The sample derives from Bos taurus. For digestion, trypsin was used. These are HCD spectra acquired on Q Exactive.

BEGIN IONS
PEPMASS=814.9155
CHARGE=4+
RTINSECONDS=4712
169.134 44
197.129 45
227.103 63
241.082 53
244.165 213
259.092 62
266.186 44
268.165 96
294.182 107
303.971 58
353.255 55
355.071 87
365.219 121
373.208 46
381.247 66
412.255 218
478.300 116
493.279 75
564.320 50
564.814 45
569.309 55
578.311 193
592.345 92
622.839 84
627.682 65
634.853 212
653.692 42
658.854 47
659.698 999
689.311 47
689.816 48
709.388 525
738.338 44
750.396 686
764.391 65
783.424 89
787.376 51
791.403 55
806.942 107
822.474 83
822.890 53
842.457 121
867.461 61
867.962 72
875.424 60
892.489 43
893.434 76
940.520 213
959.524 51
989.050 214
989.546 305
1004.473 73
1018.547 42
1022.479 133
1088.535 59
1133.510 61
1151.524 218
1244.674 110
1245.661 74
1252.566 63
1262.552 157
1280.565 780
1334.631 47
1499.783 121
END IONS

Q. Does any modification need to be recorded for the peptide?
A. No, nothing to report.

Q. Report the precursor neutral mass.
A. 3255.633 Da, where the mass equals 4 times (m/z − 1.00728).

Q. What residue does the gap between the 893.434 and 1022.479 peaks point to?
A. That is a gap of 129.045, so it matches glutamate (E) (residue mass 129.043).

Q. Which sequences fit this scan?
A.
* ELLHVGDEEEEPPVALPSAPSTHLPAEPAPK: 0.99

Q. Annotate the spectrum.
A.
y20+++: 659.698
b11: 1280.565
y15++: 750.396
y7: 709.388
y20++ isotope: 989.546
y4: 412.255
b10: 1151.524
y20++: 989.050
y2: 244.165
y19++: 940.520
b11-H2O: 1262.552
b9: 1022.479
y17++: 842.457
int PPVA: 365.219
y15: 1499.783
int PPVAL: 478.300
y12: 1244.674
y16++: 806.942
int PPV: 294.182
int PVA: 268.165
b5: 592.345
y12++: 622.839
y8: 822.474
b8: 893.434
b4: 493.279
b9-H2O: 1004.473
int PVAL: 381.247
b7: 764.391
int EP: 227.103
a11: 1252.566
int EE: 259.092
b10-H2O: 1133.510
b8-H2O: 875.424
b15++: 822.890
int EE-H2O: 241.082
b14++: 787.376
y9: 959.524
b12++ isotope: 689.816
b12++: 689.311
int PV: 197.129
int PV-CO: 169.134

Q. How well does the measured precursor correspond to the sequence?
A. That is an error of +0.9 ppm, since the calculated m/z is 814.9148.